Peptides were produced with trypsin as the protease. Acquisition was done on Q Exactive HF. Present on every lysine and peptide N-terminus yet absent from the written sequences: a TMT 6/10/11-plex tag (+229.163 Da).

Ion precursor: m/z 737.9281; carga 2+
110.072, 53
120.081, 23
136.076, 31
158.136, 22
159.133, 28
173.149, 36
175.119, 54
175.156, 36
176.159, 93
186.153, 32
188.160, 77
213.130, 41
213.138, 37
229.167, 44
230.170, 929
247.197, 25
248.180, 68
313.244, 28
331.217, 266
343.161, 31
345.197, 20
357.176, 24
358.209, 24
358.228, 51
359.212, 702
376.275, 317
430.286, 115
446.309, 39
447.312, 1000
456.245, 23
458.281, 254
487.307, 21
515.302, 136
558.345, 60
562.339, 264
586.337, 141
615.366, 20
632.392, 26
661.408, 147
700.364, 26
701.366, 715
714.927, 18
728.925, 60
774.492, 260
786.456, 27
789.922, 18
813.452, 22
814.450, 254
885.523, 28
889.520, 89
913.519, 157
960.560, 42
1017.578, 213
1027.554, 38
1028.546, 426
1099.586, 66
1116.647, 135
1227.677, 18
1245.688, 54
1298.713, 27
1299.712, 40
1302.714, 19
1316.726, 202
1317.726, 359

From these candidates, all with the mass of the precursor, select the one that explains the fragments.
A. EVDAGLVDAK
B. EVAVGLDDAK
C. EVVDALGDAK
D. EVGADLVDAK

D, sequence EVGADLVDAK. Tally of matched b and y ions: 14 for A, 10 for B, 10 for C and 18 for D.

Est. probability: 0.99
Identified fragments:
447.312	y2
230.170	whole tag
701.366	b5
359.212	b1
1028.546	b8
376.275	y1
331.217	a1
562.339	y3
774.492	y5
814.450	b6
458.281	b2
1017.578	y8
913.519	b7
661.408	y4
586.337	b4
515.302	b3
1116.647	y9
430.286	a2
889.520	y6
1099.586	b9
558.345	a4
728.925	parent-H2O++
960.560	y7
343.161	int. VGAD
885.523	a7
786.456	a6
357.176	int. GADL
487.307	a3